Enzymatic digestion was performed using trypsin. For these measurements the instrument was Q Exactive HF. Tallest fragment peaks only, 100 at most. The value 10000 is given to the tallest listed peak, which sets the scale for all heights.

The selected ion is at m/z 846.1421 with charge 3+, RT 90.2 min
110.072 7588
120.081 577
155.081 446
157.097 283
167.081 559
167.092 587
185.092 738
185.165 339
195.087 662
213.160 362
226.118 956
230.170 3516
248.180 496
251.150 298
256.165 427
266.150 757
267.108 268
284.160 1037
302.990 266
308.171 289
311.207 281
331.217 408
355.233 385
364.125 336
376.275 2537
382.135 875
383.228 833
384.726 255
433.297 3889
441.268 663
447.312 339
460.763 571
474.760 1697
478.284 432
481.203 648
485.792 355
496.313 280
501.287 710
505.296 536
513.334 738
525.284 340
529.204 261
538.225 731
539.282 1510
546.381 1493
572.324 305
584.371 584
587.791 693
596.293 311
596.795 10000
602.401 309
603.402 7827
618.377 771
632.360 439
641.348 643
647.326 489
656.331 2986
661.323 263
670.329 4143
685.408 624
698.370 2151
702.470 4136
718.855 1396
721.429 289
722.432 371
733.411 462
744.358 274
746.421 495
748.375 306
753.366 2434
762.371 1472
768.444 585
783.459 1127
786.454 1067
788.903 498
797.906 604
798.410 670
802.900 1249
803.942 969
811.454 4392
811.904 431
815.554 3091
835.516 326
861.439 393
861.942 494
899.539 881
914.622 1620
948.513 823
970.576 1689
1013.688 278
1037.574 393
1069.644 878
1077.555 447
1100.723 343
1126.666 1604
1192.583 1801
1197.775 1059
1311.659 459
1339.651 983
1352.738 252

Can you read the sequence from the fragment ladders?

The precursor at m/z 846.1421, charge 3+, has a neutral mass of 2535.404 Da.

Beginning at water plus a proton (19.018), read the y ions from the C-terminus:
y1 376.275: +357.257 = K(+229.16)
y2 433.297: +57.022 = G
y3 546.381: +113.084 = L/I
y4 603.402: +57.021 = G
y5 702.470: +99.068 = V
y6 815.554: +113.084 = L/I
y7 914.622: +99.068 = V
y8 1013.688: +99.066 = V
y9 1100.723: +87.035 = S
y10 1197.775: +97.052 = P
What remains between the final y ion and the whole peptide (MH+)? 1338.64 = a gap that this step does not resolve

b series, read from the N-terminus, starting from a proton (1.007):
b1 331.217: +330.210 = T with the terminal +229.16
b2 478.284: +147.067 = F
b3 641.348: +163.064 = Y
b4 698.370: +57.022 = G
b5 811.454: +113.084 = L/I
b6 948.513: +137.059 = H
b7 1077.555: +129.042 = E
b8 1192.583: +115.028 = D
b9 1339.651: +147.068 = F

Peptide: [+229.1629]-TFYGLHEDFPSVVLVGLGK[+229.1629] | calculated mass: 2535.414 Da. Telling L from I takes more than these masses.

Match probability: 99%
Interpreted peaks: 376.275 = y(1); 433.297 = y(2); 546.381 = y(3); 603.402 = y(4); 702.470 = y(5); 815.554 = y(6); 914.622 = y(7); 1013.688 = y(8); 1100.723 = y(9); 1197.775 = y(10); 331.217 = b(1); 478.284 = b(2); 641.348 = b(3); 698.370 = b(4); 811.454 = b(5); 948.513 = b(6); 474.760 = b(6)(2+); 1077.555 = b(7); 539.282 = b(7)(2+); 1192.583 = b(8); 596.795 = b(8)(2+); 1339.651 = b(9); 670.329 = b(9)(2+); 718.855 = b(10)(2+); 762.371 = b(11)(2+); 811.904 = b(12)(2+); 861.439 = b(13)(2+); 721.429 = y(12)-H2O(2+); 786.454 = y(13)-NH3(2+); 587.791 = b(8)-H2O(2+); 661.323 = b(9)-H2O(2+); 753.366 = b(11)-H2O(2+); 802.900 = b(12)-H2O(2+); 783.459 = a(5); 1311.659 = a(9); 157.097 = int. VG; 167.081 = int. PS-H2O; 185.092 = int. PS; 185.165 = int. VL-CO; 213.160 = int. VL; 251.150 = int. LH; 266.150 = int. PSV-H2O; 267.108 = int. HE; 284.160 = int. PSV; 308.171 = int. GLH; 364.125 = int. HED-H2O; 382.135 = int. HED; 383.228 = int. PSVV; 496.313 = int. PSVVL; 529.204 = int. HEDF; 110.072 = imm H; 120.081 = imm F; 230.170 = whole tag; 861.942 = b(13)(2+) isotope